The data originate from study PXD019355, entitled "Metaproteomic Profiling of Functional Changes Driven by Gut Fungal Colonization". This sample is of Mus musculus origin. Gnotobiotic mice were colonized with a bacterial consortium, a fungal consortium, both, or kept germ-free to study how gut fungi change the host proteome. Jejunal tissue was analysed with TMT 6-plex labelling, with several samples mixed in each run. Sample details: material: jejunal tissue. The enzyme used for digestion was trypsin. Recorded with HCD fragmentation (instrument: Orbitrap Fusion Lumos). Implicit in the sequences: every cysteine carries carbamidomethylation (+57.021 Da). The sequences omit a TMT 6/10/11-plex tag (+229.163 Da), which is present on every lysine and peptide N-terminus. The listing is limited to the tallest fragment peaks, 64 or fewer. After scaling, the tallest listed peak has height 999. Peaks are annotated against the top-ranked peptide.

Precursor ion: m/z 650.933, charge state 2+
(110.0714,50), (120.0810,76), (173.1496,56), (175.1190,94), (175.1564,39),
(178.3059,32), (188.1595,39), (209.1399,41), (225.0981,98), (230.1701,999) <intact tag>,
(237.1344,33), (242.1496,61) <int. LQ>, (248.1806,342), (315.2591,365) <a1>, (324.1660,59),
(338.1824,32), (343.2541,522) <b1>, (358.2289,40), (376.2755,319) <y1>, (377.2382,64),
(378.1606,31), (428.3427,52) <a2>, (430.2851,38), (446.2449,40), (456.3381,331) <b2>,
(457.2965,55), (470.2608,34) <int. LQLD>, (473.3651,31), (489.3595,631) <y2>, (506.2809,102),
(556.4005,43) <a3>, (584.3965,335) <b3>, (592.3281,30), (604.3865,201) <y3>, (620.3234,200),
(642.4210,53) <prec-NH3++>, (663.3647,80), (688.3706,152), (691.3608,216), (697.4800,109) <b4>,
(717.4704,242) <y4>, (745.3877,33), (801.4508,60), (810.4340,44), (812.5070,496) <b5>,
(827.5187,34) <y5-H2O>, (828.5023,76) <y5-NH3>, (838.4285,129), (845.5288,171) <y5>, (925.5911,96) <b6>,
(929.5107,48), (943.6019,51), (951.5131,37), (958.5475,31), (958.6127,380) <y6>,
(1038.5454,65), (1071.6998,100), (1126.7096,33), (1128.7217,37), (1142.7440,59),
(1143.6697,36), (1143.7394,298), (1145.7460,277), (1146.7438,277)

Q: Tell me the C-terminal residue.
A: Residue: lysine (K).

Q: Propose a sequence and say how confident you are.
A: ILQLDLK - 0.99